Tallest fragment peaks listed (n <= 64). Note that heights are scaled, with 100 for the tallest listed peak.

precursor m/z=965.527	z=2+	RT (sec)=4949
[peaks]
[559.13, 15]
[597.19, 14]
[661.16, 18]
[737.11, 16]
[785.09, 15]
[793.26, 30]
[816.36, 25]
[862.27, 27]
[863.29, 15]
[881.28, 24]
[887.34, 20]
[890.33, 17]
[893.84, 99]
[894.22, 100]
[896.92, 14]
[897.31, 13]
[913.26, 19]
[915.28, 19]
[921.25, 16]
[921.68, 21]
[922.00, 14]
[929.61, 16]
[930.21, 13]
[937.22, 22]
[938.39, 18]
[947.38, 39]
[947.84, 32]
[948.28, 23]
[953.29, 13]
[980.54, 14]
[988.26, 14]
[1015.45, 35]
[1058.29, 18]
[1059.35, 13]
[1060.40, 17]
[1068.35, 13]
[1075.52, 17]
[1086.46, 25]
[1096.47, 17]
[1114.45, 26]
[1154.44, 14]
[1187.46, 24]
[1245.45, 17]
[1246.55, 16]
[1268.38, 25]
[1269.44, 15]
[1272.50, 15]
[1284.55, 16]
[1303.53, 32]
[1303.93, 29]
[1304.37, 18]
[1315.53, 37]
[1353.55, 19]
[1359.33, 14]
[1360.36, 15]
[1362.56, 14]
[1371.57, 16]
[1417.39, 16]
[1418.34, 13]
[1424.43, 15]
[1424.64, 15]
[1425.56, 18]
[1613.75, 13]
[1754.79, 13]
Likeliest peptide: TLEATVQTAQAGTVEIGLK (prob. 99%)
Elemental formula: C83H144N22O30
Calculated mass: 1929.0419 Da
Intensity explained: 25%
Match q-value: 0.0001
Observed mass: 1929.039 Da
Order taken from the database: T1-V6, G12-T13, E15-I16, G17-K19
Explained peaks: 559.13 [y5] | 816.36 [y8] | 887.34 [y9] | 1015.45 [y10] | 1086.46 [y11] | 1187.46 [y12] | 1315.53 [y13] | 915.28 [b9] | 1114.45 [b11] | 1272.50 [b13] | 1371.57 [b14] | 1613.75 [b16] | 597.19 [b6-H2O] | 897.31 [b9-H2O] | 1096.47 [b11-H2O] | 1154.44 [b12-NH3] | 1353.55 [b14-H2O]

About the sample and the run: Organism(s): Rhizobium cf. leguminosarum. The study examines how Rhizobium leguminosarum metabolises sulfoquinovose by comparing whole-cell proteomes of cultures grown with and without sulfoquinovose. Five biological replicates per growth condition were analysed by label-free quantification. Experimental condition: material: whole cell lysate; treatment: sulfoquinovose. Cleaved with trypsin. Recorded with CID fragmentation (instrument: LTQ Orbitrap Elite). MS2 resolution: low (0.5 m/z tolerance).